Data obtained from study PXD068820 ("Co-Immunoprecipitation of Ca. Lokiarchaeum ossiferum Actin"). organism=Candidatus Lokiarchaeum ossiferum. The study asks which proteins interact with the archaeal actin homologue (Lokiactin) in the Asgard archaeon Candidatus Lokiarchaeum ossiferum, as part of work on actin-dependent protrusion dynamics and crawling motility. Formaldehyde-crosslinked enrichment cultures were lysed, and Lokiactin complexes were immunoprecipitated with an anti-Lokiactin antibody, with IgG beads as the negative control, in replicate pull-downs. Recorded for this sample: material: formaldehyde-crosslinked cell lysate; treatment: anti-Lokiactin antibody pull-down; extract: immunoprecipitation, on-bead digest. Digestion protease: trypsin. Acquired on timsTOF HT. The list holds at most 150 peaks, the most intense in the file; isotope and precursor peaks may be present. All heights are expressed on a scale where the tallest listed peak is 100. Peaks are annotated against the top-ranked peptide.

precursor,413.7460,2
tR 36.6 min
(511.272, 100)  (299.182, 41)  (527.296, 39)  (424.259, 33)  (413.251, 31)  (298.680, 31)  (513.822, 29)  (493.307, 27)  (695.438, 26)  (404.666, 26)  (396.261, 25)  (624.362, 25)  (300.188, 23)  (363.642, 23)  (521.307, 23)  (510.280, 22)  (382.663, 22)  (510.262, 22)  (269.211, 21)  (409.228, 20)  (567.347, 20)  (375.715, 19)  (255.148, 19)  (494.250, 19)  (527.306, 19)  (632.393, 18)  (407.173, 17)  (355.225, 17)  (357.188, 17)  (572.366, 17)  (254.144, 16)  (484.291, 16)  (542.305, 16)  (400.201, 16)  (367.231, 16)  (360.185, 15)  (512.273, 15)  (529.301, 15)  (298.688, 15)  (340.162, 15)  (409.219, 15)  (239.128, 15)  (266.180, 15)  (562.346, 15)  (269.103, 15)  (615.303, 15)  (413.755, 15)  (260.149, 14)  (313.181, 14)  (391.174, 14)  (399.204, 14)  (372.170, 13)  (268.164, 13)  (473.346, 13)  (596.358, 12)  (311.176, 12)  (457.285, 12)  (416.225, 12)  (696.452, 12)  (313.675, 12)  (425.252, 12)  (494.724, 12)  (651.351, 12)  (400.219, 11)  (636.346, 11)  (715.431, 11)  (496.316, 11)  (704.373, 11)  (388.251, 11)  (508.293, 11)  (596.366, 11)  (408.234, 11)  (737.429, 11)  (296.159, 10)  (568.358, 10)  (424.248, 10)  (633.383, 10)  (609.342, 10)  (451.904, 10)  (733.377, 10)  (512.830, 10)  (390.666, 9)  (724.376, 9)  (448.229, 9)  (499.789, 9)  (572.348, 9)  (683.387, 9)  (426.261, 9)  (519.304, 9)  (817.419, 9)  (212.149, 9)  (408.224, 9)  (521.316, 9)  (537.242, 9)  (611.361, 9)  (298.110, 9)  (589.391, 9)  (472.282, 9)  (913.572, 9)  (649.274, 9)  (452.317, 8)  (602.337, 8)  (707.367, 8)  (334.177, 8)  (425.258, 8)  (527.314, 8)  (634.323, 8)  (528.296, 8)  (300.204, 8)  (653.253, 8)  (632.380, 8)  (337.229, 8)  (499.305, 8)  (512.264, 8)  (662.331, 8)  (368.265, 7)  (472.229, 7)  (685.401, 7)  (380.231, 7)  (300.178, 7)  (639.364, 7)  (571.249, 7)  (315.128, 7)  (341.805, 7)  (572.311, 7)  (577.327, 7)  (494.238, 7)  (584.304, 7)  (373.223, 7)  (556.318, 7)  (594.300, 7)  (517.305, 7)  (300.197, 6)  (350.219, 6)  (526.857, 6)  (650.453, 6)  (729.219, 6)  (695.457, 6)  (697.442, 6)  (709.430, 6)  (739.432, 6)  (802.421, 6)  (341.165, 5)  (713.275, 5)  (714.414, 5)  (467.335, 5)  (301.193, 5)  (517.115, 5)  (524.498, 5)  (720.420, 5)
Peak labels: 567.347 y6; 695.438 y7 +K; 357.188 b3 +MKP; 527.296 b5 +GI; 737.429 b7 +PI; 340.162 b3-NH3; 510.280 b5-NH3; 255.148 b5-H2O^2+; 499.305 a5; 341.165 b3-NH3 isotope; 528.296 b5 isotope
First choice: MKPGIPIA
Est. probability: 0.90
Modifications: none; Theoretical neutral mass: 825.4782 Da; Share of listed intensity explained: 10%; Neutral mass: 825.477 Da; Residues whose order the peaks leave open: G4-I5, P6-I7